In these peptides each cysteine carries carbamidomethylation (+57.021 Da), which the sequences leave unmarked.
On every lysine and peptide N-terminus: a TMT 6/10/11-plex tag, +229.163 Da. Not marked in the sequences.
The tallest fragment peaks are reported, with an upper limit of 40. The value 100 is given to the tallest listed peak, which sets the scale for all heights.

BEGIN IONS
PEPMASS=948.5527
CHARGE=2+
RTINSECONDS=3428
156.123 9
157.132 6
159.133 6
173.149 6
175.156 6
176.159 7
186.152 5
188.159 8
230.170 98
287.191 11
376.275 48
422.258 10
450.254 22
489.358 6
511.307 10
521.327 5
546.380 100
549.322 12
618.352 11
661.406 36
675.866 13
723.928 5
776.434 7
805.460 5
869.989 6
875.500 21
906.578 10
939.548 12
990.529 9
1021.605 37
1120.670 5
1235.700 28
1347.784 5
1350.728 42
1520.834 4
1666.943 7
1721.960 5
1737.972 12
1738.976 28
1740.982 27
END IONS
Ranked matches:
* GYVKDVDDGLK 99%
Calculated mass: 1895.0973 Da
Matched intensity: 80%
Backbone bonds with an ion: 10 of 10
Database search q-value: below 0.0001
Species: Mus musculus
Neutral mass: 1895.091 Da
Residues the ladder does not order: none
What each peak is:
- 230.170: intact tag
- 287.191: b_1
- 376.275: y_1
- 422.258: a_2
- 450.254: b_2
- 489.358: y_2
- 511.307: b_5^2
- 521.327: a_3
- 546.380: y_3
- 549.322: b_3
- 618.352: b_7^2
- 661.406: y_4
- 675.866: b_8^2
- 723.928: y_9^2
- 776.434: y_5
- 805.460: y_10^2
- 875.500: y_6
- 906.578: b_4
- 939.548: precursor-18^2
- 990.529: y_7
- 1021.605: b_5
- 1120.670: b_6
- 1235.700: b_7
- 1347.784: y_8
- 1350.728: b_8
- 1520.834: b_10

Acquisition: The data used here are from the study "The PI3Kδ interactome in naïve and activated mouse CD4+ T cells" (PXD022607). Species sampled: Mus musculus. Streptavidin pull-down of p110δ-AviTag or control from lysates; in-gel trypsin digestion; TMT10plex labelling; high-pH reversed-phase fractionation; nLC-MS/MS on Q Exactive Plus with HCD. Conditions of this sample: material: CD4+ T cell blasts; extract: streptavidin affinity purification; mixed: p110δ-AviTag vs control pull-down, unstimulated vs TCR-stimulated. Proteolysis was carried out with trypsin. Acquisition details: instrument Q Exactive Plus, fragmentation HCD.